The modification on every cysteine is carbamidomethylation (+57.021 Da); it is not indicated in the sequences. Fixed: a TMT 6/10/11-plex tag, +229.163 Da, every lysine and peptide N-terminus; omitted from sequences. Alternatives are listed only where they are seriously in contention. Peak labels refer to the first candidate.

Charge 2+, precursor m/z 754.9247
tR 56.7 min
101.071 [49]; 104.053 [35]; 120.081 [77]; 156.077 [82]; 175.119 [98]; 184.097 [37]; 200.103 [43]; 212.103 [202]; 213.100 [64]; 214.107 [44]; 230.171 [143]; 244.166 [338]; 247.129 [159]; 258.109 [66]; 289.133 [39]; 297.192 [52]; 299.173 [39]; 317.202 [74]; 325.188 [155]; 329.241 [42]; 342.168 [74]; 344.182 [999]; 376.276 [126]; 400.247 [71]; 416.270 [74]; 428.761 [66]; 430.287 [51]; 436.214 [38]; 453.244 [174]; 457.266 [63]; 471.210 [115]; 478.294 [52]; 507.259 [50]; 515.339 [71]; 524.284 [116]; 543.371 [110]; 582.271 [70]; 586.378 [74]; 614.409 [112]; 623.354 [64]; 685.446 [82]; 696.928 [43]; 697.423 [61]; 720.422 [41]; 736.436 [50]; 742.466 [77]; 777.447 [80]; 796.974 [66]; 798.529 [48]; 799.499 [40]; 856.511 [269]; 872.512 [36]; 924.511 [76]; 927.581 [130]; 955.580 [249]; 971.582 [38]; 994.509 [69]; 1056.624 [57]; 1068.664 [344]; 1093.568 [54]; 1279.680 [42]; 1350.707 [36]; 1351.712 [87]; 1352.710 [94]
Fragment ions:
175.119  y1 +R
582.271  y4 +EFM
994.509  y8
1093.568  y9 +V
317.202  b1 +S
416.270  b2 +V
515.339  b3 +V
586.378  b4 +A
685.446  b5 +V
798.529  b6 +L
927.581  b7 +E
1056.624  b8 +E
289.133  y2-NH3
104.053  M immonium
120.081  F immonium
230.171  intact tag
Best candidate: SVVAVLEEFMR - 99%
PTMs: only the fixed ones | Chemical formula: C65[13C]4H114N15[15N]O19S | Intensity explained: 18% | Bonds covered: 9 of 10 | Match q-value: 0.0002 | Protein's organism: Rattus norvegicus | Order not shown by the fragments: F9-M10

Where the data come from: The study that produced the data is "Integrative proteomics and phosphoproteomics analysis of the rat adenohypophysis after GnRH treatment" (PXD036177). Organism: Rattus norvegicus. Digestion was done with trypsin. Fragmentation by HCD; spectra measured on Q Exactive HF.